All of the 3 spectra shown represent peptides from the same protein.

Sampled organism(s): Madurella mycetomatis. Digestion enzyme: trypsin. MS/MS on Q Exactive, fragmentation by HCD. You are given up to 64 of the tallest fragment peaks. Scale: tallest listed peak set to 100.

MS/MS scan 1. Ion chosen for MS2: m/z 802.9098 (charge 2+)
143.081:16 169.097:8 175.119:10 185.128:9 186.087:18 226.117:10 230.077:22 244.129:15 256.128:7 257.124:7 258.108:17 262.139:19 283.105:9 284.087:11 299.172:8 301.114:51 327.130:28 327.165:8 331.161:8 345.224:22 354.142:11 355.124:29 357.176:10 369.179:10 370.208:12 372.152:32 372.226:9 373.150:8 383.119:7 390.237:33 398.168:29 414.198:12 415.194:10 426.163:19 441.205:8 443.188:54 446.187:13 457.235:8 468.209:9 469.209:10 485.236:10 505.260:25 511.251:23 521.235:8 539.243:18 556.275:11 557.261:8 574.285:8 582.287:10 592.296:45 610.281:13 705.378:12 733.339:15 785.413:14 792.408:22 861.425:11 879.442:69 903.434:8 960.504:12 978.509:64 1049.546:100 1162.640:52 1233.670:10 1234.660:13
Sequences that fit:
#1 AADNALAVSSISDKDK, 99%
Peak assignments: y2 = 262.139, y3 = 390.237, y4 = 505.260, y5 = 592.296, y6 = 705.378, y7 = 792.408, y8 = 879.442, y9 = 978.509, y10 = 1049.546, y11 = 1162.640, y12 = 1233.670, b2 = 143.081, b3 = 258.108, b4 = 372.152, b5 = 443.188, b6 = 556.275, y2-H2O = 244.129, y3-H2O = 372.226, y5-H2O = 574.285, y8-H2O = 861.425, y9-H2O = 960.504, b4-H2O = 354.142, b4-NH3 = 355.124, b5-NH3 = 426.163, b6-NH3 = 539.243, b7-NH3 = 610.281, a5 = 415.194, int. AL = 185.128, int. NA = 186.087, int. DN = 230.077, int. NAL = 299.172, int. ADN = 301.114, int. SDK = 331.161, int. NALA = 370.208, int. DNAL = 414.198, int. SDKD = 446.187

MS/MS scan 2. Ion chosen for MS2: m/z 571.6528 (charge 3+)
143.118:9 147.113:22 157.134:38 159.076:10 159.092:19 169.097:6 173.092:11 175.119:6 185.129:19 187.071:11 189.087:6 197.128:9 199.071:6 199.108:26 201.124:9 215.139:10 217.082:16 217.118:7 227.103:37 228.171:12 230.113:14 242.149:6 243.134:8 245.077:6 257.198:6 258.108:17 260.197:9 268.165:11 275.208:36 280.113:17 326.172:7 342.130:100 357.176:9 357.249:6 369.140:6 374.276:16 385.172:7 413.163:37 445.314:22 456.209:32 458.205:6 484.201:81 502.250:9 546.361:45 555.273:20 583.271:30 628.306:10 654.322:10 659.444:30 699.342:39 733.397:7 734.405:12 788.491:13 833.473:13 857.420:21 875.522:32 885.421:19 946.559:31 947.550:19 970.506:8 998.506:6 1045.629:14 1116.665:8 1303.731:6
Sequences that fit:
#1 LAPEDAAVASELTAVKK, 99%
Peak assignments: y1 = 147.113, y2 = 275.208, y3 = 374.276, y4 = 445.314, y5 = 546.361, y6 = 659.444, y7 = 788.491, y8 = 875.522, y9 = 946.559, y10 = 1045.629, y11 = 1116.665, b2 = 185.129, y2-H2O = 257.198, y3-NH3 = 357.249, a2 = 157.134, int. AAV = 242.149, int. DAA = 258.108, int. PED = 342.130, int. DAAV = 357.176, int. PEDAA = 484.201, int. PEDAAV = 583.271

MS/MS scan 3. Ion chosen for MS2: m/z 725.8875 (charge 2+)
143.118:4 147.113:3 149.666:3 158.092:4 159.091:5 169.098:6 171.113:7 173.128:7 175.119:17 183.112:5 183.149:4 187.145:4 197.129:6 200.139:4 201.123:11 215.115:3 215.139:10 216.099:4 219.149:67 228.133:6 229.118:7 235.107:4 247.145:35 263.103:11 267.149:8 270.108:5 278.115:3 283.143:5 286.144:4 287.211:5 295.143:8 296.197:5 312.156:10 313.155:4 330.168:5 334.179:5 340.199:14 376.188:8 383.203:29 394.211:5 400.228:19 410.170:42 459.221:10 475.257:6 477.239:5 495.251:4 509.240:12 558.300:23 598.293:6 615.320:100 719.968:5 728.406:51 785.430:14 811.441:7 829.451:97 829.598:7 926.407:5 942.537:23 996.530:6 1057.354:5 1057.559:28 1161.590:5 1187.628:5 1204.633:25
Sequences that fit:
#1 VFFDITIGGTPAGR, 99%
Peak assignments: y1 = 175.119, y4 = 400.228, y6 = 558.300, y7 = 615.320, y8 = 728.406, y9 = 829.451, y10 = 942.537, y11 = 1057.559, y12 = 1204.633, b2 = 247.145, b3 = 394.211, b4 = 509.240, y1-NH3 = 158.092, y2-NH3 = 215.115, y4-NH3 = 383.203, y7-NH3 = 598.293, y9-H2O = 811.441, a2 = 219.149, int. IG-CO = 143.118, int. PA = 169.098, int. IG = 171.113, int. IT-CO = 187.145, int. IT-H2O = 197.129, int. DI-CO = 201.123, int. IT = 215.139, int. GGT = 216.099, int. IGG = 228.133, int. DI = 229.118, int. FD-CO = 235.107, int. FD = 263.103, int. FF-CO = 267.149, int. FF = 295.143, int. DIT-H2O = 312.156, int. DIT = 330.168, int. FDI = 376.188, int. FFD = 410.170

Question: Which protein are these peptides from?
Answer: peptidylprolyl isomerase (MMYC01_201904, A0A175WBJ4).

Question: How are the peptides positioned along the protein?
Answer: VFFDITIGGTPAGR (13-26), AADNALAVSSISDKDK (295-310), LAPEDAAVASELTAVKK (340-356).

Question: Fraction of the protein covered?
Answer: In residues: 47 of 374, or 13%.